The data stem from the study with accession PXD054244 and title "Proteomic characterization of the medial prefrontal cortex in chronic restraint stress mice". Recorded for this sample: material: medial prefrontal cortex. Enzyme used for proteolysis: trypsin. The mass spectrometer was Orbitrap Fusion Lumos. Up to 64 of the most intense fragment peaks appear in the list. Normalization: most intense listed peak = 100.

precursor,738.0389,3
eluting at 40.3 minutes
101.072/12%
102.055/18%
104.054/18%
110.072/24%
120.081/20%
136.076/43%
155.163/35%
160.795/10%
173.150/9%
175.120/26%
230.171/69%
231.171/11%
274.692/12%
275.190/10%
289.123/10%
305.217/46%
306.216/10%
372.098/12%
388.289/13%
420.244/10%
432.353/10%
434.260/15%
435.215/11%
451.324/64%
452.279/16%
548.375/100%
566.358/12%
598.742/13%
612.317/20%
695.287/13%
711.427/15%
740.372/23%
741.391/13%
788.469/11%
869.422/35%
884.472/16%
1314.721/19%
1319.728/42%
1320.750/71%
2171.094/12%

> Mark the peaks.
[(451.324, "y1 +K[TMTpro]"), (548.375, "y2 +P"), (274.692, "y2^2"), (711.427, "y3 +Y"), (452.279, "b1 +[TMTpro]-F"), (612.317, "b2 +C[Carbamidomethyl]"), (740.372, "b3 +Q"), (869.422, "b4 +E"), (101.072, "Imm-Q"), (102.055, "Imm-E"), (104.054, "Imm-M"), (120.081, "Imm-F"), (136.076, "Imm-Y"), (305.217, "intact tag")]

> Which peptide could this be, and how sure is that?
  [TMTpro]-FC[Carbamidomethyl]QEC[Carbamidomethyl]NNMLYPK[TMTpro] [99%]

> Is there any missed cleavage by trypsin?
No site was missed.

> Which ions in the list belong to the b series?
b1, b2, b3 and b4.

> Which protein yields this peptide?
DNA-directed RNA polymerase II subunit RPB9 (Polr2i, P60898), residues 16 to 27.

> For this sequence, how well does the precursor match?
Error +8.0 ppm vs. calculated m/z 738.0330.